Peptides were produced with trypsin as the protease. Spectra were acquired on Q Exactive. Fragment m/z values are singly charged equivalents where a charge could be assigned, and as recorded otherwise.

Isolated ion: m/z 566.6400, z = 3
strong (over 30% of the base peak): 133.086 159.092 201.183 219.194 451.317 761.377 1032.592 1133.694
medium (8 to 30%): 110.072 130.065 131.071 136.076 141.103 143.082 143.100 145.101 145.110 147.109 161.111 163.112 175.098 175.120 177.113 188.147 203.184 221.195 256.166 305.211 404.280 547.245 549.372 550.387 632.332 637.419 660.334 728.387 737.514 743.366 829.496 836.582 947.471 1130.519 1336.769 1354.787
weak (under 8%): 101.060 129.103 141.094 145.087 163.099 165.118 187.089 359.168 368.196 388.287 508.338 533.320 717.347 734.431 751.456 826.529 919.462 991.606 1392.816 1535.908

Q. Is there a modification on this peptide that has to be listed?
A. Affirmative: an iTRAQ 8-plex tag on K12.

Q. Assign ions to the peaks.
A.
- 451.317: y1
- 550.387: y2
- 637.419: y3
- 751.456: y4
- 359.168: b3
- 547.245: b5
- 660.334: b6
- 761.377: b7
- 947.471: b8
- 734.431: y4-17
- 743.366: b7-18
- 1130.519: b10-18
- 632.332: a6
- 919.462: a8
- 159.092: W immonium
- 305.211: tag ion

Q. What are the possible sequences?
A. RSDTSLTWNSVK(itraq8)
Conf.: 99%
Runners-up: nothing close